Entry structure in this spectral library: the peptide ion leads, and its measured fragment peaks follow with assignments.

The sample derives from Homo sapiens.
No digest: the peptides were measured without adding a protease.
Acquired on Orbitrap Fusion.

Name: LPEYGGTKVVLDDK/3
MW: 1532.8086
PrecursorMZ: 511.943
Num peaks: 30
111.767 1
114.639 1
129.102 11 y1-H2O
136.076 3 Y immonium
139.426 2
147.065 2
147.112 10 y1
173.475 13
176.353 2
197.203 2
199.107 8 internal PE-CO
211.004 2
227.103 10 internal PE
245.872 2
262.140 21 y2
282.671 3
390.167 3 internal PEY
439.113 3
475.083 3
490.251 9 y4
516.290 4 y10^2+
555.493 3
589.320 16 y5
688.388 17 y6
733.349 4
1031.576 15 y10
1194.632 56 y11
1213.508 5
1323.678 22 y12
1420.730 100 y13
Estimated probability: 0.99

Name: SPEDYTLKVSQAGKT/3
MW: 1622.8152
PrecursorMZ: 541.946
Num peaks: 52
101.070 5 Q immonium
102.055 8 y1-H2O
105.658 3
116.070 25 y2-NH3^2+
120.065 11 y1
129.102 84
136.075 8 Y immonium
140.153 5
157.097 37 a2
160.202 4
173.473 72
180.240 4
185.092 14 b2
186.124 25 internal GK
199.108 11 internal PE-CO
201.123 5
205.472 5
221.129 6
226.155 6
227.102 6 internal PE
245.076 6 internal ED
289.474 6
314.134 10 b3
320.411 5
342.130 8 internal PED
376.218 8 y4
429.163 9 b4
479.585 7
491.178 8
501.597 8
505.192 7 internal PEDY
513.268 9
533.759 7
588.229 11
591.309 31 y6
598.338 12 y11^2+
624.701 10
638.890 7
690.376 46 y7
711.869 27
719.321 11 internal PEDYTL
720.874 21
768.903 21 y14^2+
802.415 12
818.477 13 y8
946.487 10
1096.144 9
1292.531 11
1310.697 29 y12
1439.737 55 y13
1518.781 33 y14-H2O
1536.785 100 y14
Estimated probability: 0.99